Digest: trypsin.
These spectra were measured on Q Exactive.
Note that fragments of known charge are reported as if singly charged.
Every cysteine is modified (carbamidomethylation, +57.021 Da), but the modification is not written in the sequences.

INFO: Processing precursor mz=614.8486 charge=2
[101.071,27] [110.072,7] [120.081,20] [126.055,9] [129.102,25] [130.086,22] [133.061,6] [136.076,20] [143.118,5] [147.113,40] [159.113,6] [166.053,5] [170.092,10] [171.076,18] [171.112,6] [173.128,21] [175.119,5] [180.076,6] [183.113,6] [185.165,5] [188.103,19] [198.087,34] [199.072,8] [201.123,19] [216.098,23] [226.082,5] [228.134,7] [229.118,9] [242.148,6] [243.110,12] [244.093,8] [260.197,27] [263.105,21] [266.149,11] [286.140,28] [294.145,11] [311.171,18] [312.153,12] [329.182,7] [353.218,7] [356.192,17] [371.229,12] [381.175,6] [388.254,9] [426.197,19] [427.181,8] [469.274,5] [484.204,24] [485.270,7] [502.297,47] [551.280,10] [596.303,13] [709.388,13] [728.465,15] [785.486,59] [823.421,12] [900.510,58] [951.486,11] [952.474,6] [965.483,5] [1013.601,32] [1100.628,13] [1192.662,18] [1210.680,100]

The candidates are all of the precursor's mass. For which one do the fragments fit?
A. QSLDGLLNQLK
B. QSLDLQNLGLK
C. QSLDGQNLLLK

Option A.

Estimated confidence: firm, 99%
Annotation: 147.113 is y1, 260.197 is y2, 388.254 is y3, 502.297 is y4, 728.465 is y6, 785.486 is y7, 900.510 is y8, 1013.601 is y9, 1100.628 is y10, 216.098 is b2, 329.182 is b3, 129.102 is y1-H2O, 130.086 is y1-NH3, 371.229 is y3-NH3, 485.270 is y4-NH3, 198.087 is b2-H2O, 199.072 is b2-NH3, 311.171 is b3-H2O, 312.153 is b3-NH3, 426.197 is b4-H2O, 427.181 is b4-NH3, 484.204 is b5-NH3, 596.303 is b6-H2O, 709.388 is b7-H2O, 823.421 is b8-H2O, 951.486 is b9-H2O, 952.474 is b9-NH3, 101.071 is a1, 188.103 is a2, 143.118 is GL-CO internal, 171.112 is GL internal, 173.128 is SL-CO internal, 183.113 is SL-H2O internal, 201.123 is SL internal, 228.134 is LN internal, 229.118 is LD internal, 242.148 is QL internal, 243.110 is NQ internal, 286.140 is LDG internal, 356.192 is LNQ internal, 469.274 is LLNQ internal